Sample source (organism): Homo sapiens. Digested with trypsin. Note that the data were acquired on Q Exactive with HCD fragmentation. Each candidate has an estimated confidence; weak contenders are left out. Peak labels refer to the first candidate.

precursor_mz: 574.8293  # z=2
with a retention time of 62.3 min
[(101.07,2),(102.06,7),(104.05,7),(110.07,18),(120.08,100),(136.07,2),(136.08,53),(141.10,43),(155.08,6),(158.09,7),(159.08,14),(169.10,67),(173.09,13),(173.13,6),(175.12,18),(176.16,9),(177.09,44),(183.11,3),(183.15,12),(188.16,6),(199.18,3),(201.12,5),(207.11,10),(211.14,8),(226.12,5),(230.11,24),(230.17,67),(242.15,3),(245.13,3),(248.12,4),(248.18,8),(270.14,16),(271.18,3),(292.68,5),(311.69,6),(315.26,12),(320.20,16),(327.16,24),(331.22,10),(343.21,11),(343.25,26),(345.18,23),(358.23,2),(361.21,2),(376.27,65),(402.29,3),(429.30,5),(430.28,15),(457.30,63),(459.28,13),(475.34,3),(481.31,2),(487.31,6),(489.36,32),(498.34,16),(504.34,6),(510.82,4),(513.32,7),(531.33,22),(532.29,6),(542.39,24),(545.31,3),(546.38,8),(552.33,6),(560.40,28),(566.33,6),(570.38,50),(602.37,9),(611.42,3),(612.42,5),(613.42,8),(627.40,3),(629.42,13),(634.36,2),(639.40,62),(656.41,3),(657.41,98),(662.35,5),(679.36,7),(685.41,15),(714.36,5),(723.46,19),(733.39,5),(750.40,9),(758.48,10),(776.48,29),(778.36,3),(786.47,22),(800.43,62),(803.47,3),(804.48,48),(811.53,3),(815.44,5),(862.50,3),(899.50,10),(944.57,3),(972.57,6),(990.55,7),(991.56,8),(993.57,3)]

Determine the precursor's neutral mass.
With 1.00728 as the proton mass, (m/z − 1.00728) × 2 = 1147.644 Da.

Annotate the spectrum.
177.09 is y2 | 248.12 is y3 | 345.18 is y4 | 343.25 is b1 | 457.30 is b2 | 570.38 is b3 | 657.41 is b4 | 804.48 is b5 | 972.57 is b7 | 159.08 is y2-H2O | 230.11 is y3-H2O | 327.16 is y4-H2O | 639.40 is b4-H2O | 786.47 is b5-H2O | 315.26 is a1 | 429.30 is a2 | 542.39 is a3 | 629.42 is a4 | 776.48 is a5 | 944.57 is a7 | 141.10 is PA-CO internal | 155.08 is AT-H2O internal | 169.10 is PA internal | 173.09 is AT internal | 173.13 is IS-CO internal | 183.11 is IS-H2O internal | 201.12 is IS internal | 245.13 is FP internal | 270.14 is PAT internal | 120.08 is imm F | 230.17 is tag ion

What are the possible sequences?
* (+229.16)-LNISFPATG: near certain, 99%

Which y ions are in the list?
y2, y3 and y4.